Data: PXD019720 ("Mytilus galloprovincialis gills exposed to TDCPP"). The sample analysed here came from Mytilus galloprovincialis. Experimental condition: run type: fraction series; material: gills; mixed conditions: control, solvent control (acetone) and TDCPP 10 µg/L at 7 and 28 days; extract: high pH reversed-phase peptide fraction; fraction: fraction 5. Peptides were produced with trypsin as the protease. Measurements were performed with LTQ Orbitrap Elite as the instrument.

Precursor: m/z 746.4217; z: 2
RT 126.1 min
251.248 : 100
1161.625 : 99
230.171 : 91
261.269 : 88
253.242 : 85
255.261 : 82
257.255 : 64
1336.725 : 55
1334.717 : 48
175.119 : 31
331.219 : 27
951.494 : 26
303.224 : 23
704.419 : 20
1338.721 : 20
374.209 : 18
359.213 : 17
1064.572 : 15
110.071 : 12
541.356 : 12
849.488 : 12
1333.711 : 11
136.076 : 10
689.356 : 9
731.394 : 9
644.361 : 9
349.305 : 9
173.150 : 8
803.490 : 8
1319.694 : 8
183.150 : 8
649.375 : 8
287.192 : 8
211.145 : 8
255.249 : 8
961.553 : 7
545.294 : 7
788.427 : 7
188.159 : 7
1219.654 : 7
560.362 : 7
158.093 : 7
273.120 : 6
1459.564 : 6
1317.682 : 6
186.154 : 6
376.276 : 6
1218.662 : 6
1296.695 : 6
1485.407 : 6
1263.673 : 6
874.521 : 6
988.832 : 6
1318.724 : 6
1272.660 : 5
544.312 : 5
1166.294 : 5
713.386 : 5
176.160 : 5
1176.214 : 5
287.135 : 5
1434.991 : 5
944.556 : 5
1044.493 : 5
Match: [TMT6plex]-TPLYVASQLDR
P(correct): 99%
Chemical formula: C64[13C]4H111N16[15N]O20
Precursor error: -0.5 ppm
Cleavages seen: 8 of 10
Protein: Ion transport domain-containing protein (MGAL_10B054079, A0A8B6EP15)
Organism: Mytilus galloprovincialis
Stretches of unproven order: Q8-D10
Assignments: 136.076 imm. Y | 158.093 y1-NH3 | 175.119 y1 | 230.171 intact tag | 273.120 y2-NH3 | 287.135 internal ASQ | 303.224 a1 | 331.219 b1 | 374.209 internal PLY | 541.356 b3 | 544.312 internal PLYVA | 689.356 y6 | 704.419 b4 | 788.427 y7 | 803.490 b5 | 874.521 b6 | 951.494 y8 | 961.553 b7 | 1064.572 y9 | 1161.625 y10
Apparently also in the isolation window: [TMT6plex]-EWVSLGSEK[TMT6plex] (2+, m/z 746.92): 376.276 y1 | 545.294 b2 | 644.361 b3 | 649.375 y4 | 731.394 b4 | 849.488 y6